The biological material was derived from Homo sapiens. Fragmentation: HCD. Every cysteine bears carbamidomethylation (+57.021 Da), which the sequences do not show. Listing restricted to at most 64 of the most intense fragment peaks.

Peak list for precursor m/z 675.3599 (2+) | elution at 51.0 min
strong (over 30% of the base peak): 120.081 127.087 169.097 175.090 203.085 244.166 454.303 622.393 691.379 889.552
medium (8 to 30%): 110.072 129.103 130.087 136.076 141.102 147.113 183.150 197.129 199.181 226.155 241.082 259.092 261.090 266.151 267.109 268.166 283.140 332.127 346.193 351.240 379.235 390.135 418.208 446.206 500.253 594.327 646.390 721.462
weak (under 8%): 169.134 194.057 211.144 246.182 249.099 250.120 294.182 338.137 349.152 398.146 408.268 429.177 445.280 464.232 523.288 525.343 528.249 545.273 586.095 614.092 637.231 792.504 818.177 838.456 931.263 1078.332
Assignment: AMEEPAVPAPLPK 99%
Formula: C61H100N14O18S; Precursor error: -0.6 ppm; Bond coverage: 10 of 12; Neutral mass: 1348.705 Da; Order not fixed by the main ion series: A1-M2, P10-L11
Fragment assignments: 147.113 -> y1+ | 244.166 -> y2+ | 454.303 -> y4+ | 525.343 -> y5+ | 622.393 -> y6+ | 721.462 -> y7+ | 792.504 -> y8+ | 889.552 -> y9+ | 445.280 -> y9++ | 203.085 -> b2+ | 332.127 -> b3+ | 129.103 -> y1-H2O+ | 130.087 -> y1-NH3+ | 226.155 -> y2-H2O+ | 175.090 -> a2+ | 266.151 -> internal PAP | 268.166 -> internal PAV | 379.235 -> internal PAPL | 390.135 -> internal MEE